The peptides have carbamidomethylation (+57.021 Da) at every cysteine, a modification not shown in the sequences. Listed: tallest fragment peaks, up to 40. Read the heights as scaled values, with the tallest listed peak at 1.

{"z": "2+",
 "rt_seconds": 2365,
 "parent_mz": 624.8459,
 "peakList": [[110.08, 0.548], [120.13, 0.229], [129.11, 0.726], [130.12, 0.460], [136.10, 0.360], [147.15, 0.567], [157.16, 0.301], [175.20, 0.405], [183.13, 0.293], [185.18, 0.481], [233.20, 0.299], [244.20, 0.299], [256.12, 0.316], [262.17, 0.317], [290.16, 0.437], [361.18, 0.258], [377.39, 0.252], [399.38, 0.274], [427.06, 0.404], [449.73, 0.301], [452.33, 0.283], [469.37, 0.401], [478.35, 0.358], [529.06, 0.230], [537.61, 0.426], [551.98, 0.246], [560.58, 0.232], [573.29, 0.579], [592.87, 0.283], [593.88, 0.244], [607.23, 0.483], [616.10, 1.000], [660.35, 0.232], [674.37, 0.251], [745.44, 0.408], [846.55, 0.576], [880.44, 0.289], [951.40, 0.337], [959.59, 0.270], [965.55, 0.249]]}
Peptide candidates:
1. RVFVTGHTGFK, probability 0.99
PTMs: none; Calculated monoisotopic mass: 1247.6775 Da; Precursor error: -0.2 ppm; Matched intensity: 40%; Measured neutral mass: 1247.677 Da; Residues whose order the peaks leave open: R1-V2, V4-G6
Explained peaks: 616.10 p-H2O++; 129.11 a1+; 846.55 y8+; 147.15 y1+; 110.08 immonium H; 478.35 b9++; 256.12 b2+; 449.73 b8++; 880.44 b8-H2O+; 452.33 y4+; 399.38 b7++; 551.98 b10++; 660.35 b6+; 120.13 immonium F

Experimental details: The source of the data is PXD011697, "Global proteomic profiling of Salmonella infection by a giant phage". The sample was prepared from Salmonella phage SPN3US. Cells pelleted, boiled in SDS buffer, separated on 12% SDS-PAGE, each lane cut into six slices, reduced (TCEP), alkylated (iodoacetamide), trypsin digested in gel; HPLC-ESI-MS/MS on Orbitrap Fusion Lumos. Sample details: material: cells; medium: M9CA medium with glucose. For digestion, trypsin was used. Which instrument? Orbitrap Fusion Lumos. The fragment scans are low resolution (about ±0.5 m/z).